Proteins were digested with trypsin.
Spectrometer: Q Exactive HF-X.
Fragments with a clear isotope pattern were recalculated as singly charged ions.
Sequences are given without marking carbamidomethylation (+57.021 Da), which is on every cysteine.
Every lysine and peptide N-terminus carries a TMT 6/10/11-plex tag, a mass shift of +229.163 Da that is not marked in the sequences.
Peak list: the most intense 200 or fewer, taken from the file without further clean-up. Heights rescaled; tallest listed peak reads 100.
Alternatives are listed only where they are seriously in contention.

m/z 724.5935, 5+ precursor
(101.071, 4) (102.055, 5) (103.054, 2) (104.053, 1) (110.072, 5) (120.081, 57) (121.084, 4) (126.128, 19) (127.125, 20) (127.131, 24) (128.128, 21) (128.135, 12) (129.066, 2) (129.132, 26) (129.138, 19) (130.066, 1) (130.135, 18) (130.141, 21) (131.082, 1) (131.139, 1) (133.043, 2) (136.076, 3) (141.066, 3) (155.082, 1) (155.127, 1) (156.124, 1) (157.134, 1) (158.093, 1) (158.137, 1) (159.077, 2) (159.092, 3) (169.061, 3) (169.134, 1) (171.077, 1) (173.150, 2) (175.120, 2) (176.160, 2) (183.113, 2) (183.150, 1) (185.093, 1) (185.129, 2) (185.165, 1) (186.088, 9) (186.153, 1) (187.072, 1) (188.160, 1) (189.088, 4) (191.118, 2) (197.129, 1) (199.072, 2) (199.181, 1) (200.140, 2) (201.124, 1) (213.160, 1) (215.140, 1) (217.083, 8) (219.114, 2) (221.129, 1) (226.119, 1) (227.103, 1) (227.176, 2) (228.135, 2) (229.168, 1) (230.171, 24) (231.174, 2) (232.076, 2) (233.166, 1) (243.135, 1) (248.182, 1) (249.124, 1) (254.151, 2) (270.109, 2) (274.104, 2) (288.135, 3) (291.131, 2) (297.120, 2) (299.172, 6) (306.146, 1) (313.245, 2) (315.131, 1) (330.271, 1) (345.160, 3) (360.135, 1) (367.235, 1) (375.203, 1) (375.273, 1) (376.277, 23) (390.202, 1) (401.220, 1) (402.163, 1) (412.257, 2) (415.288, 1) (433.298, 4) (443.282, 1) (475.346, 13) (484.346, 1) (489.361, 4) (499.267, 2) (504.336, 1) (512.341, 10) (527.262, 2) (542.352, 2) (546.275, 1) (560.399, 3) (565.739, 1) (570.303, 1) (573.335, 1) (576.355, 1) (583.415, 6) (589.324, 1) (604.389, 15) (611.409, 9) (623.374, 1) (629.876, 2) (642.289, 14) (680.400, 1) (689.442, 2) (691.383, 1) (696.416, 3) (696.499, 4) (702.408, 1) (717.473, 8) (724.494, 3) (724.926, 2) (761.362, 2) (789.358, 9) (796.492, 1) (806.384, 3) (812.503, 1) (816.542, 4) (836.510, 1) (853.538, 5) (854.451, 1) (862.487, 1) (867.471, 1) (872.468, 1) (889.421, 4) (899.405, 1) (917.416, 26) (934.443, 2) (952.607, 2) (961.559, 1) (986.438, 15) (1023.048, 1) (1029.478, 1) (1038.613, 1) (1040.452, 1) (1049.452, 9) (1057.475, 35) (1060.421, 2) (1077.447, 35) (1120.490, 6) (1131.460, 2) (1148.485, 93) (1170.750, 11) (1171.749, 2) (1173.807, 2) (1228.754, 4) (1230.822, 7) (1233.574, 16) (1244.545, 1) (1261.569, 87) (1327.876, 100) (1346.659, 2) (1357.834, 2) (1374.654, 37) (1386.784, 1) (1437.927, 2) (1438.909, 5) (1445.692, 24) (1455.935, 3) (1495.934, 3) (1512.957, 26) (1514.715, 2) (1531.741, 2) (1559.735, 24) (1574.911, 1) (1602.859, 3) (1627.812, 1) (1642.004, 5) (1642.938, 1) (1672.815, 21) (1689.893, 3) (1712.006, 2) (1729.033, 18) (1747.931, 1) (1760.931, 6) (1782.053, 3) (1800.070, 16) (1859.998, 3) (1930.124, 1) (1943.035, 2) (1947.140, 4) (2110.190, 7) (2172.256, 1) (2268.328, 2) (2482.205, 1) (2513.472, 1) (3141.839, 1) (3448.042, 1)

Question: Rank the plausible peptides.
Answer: CHDFQCALLANLFASEGQPGKVIEVK
Probability: 99%

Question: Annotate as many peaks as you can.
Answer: 101.071 immonium Q, 102.055 immonium E, 110.072 immonium H, 120.081 immonium F, 121.084 immonium F 13C, 126.128 reporter ion, 127.125 reporter ion, 127.131 reporter ion, 128.128 reporter ion, 128.135 reporter ion, 129.132 reporter ion, 129.138 reporter ion, 130.135 reporter ion, 130.141 reporter ion, 131.082 int. AS-CO, 131.139 reporter ion, 133.043 immonium C(cam), 141.066 int. AS-H2O, 155.082 int. PG, 157.134 int. AL-CO, 158.093 int. AN-CO, 159.077 int. AS, 169.061 int. EG-H2O, 185.129 int. AL, 185.165 int. VI-CO, 186.088 int. AN, 187.072 int. EG, 189.088 int. SE-CO, 191.118 int. FA-CO, 199.072 int. SE-H2O, 199.181 int. LL-CO, 200.140 int. NL-CO, 213.160 int. VI, 215.140 int. IE-CO, 217.083 int. SE, 219.114 int. FA, 226.119 int. QP, 227.176 int. LL, 228.135 int. NL, 230.171 cleaved tag, 231.174 cleaved tag 13C, 232.076 int. CA, 243.135 int. IE, 274.104 int. SEG, 288.135 int. FAS-H2O, 297.120 int. EGQ-H2O, 299.172 int. LAN, 306.146 int. FAS, 315.131 int. EGQ, 345.160 int. CAL, 360.135 int. QCA, 375.203 int. NLF, 376.277 y1, 390.202 b1, 402.163 int. SEGQ, 412.257 int. LLAN, 415.288 int. GK, 475.346 y2, 499.267 a2, 512.341 int. PGK, 527.262 b2, 565.739 b7-H2O++, 604.389 y3, 611.409 int. PGKV, 642.289 b3, 717.473 y4, 724.494 int. PGKVI, 761.362 a4, 789.358 b4, 812.503 y11-H2O++, 816.542 y5, 853.538 int. PGKVIE, 889.421 a5, 899.405 b5-H2O, 917.416 b5, 1049.452 a6, 1060.421 b6-NH3, 1077.447 b6, 1120.490 a7, 1131.460 b7-NH3, 1148.485 b7, 1173.807 y6, 1230.822 y7, 1233.574 a8, 1244.545 b8-NH3, 1261.569 b8, 1327.876 y8, 1346.659 a9, 1374.654 b9, 1437.927 y9-H2O, 1438.909 y9-NH3, 1445.692 b10, 1455.935 y9, 1495.934 y10-NH3, 1512.957 y10, 1531.741 a11, 1559.735 b11, 1642.004 y11, 1672.815 b12, 1712.006 y12-NH3, 1729.033 y12, 1782.053 y13-H2O, 1800.070 y13, 1930.124 y14-NH3, 1947.140 y14